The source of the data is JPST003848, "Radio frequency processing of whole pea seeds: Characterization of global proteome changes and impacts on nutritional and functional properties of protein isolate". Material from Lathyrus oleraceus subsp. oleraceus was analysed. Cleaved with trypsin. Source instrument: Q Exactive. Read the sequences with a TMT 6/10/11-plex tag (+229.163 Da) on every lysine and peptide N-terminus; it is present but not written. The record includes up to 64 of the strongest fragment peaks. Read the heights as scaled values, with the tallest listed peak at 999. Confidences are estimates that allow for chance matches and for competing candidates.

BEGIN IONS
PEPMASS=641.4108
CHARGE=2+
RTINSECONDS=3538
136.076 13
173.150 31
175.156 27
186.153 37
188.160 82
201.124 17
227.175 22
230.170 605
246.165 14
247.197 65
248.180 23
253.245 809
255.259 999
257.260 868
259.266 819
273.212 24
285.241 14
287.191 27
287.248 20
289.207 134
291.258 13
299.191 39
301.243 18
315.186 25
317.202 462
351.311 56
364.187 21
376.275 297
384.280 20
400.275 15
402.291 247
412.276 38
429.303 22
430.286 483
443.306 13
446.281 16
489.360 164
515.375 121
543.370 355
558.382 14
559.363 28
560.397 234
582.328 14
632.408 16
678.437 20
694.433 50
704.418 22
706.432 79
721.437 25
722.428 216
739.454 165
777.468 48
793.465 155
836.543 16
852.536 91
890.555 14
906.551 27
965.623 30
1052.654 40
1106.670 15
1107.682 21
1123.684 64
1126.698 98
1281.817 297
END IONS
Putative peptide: SLLYSIK [moderate]
Marked peaks:
136.076  immonium Y
230.170  tag ion
289.207  a_1
317.202  b_1
364.187  internal-LYS
376.275  y_1
402.291  a_2
412.276  b_2-H2O
430.286  b_2
489.360  y_2
515.375  a_3
543.370  b_3
558.382  y_3-H2O
559.363  y_3-NH3
632.408  precursor-H2O 2+
678.437  a_4
706.432  b_4
721.437  y_4-H2O
722.428  y_4-NH3
739.454  y_4
793.465  b_5
852.536  y_5
906.551  b_6
965.623  y_6
1281.817  precursor